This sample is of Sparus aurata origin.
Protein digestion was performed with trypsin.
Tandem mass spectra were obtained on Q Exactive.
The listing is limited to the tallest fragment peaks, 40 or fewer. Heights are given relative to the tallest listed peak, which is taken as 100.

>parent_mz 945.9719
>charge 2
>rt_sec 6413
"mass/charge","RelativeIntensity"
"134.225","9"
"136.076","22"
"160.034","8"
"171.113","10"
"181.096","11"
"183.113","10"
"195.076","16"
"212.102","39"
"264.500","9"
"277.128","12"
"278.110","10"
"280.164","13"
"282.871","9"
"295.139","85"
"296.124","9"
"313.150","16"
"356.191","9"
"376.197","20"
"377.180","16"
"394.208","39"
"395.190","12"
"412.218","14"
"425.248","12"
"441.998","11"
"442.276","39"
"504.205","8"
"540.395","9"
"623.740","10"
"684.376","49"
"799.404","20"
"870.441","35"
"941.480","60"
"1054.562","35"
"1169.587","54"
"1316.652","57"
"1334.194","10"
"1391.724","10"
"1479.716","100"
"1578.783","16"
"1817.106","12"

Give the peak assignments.
136.076 → imm. Y
171.113 → int LG
195.076 → b2-NH3
212.102 → b2
295.139 → b3-H2O
296.124 → b3-NH3
313.150 → b3
394.208 → b4-H2O
395.190 → b4-NH3
412.218 → b4
425.248 → y4-NH3
442.276 → y4
684.376 → y6
799.404 → y7
870.441 → y8
941.480 → y9
1054.562 → y10
1169.587 → y11
1316.652 → y12
1479.716 → y13
1578.783 → y14

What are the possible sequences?
NPTVYFDIAADNQPLGR (prob. 99%)

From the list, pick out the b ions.
b2, b3 and b4.

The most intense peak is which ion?
m/z 1479.716 is due to y13, that is, the last 13 residues (YFDIAADNQPLGR), charge 1+.